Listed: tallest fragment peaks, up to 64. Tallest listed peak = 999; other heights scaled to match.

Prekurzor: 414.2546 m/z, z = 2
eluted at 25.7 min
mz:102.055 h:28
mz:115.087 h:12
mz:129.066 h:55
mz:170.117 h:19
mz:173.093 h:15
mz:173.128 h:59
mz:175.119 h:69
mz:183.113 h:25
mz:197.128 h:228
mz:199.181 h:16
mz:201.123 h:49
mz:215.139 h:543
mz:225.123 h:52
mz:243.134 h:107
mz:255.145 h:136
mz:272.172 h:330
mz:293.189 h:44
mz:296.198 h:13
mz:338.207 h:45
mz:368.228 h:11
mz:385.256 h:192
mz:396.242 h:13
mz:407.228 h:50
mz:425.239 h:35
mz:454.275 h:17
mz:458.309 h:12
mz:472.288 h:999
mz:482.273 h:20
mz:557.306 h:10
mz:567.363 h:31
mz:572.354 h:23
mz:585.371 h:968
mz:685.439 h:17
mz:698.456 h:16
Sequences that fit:
* EILSIPR (very strong)
Elemental formula: C37H66N10O11
Calculated mass: 826.4913 Da
Precursor error: +4.1 ppm
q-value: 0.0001
From protein: TrkA-N domain protein (Amuc_0807, B2UQA5)
Observed mass: 826.495 Da
Residues whose order the peaks leave open: none
Identified fragments: a1+ (102.055), internal LS-CO (173.128), y1+ (175.119), internal LS-H2O (183.113), internal LS (201.123), a2+ (215.139), b2-H2O+ (225.123), b2+ (243.134), y2-NH3+ (255.145), y2+ (272.172), y5++ (293.189), b3-H2O+ (338.207), y3-NH3+ (368.228), y3+ (385.256), b4-H2O+ (425.239), y4-H2O+ (454.275), y4+ (472.288), y5-H2O+ (567.363), y5+ (585.371), y6+ (698.456)

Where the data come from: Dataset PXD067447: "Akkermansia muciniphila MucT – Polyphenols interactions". Source organism: Akkermansia muciniphila ATCC BAA-835. Recorded for this sample: strain: MucT (ATCC BAA-835); material: cells; medium: basal medium; treatment: vehicle control; time: 12 h. The peptides result from digestion with trypsin. Measured on Orbitrap Exploris 480 (HCD).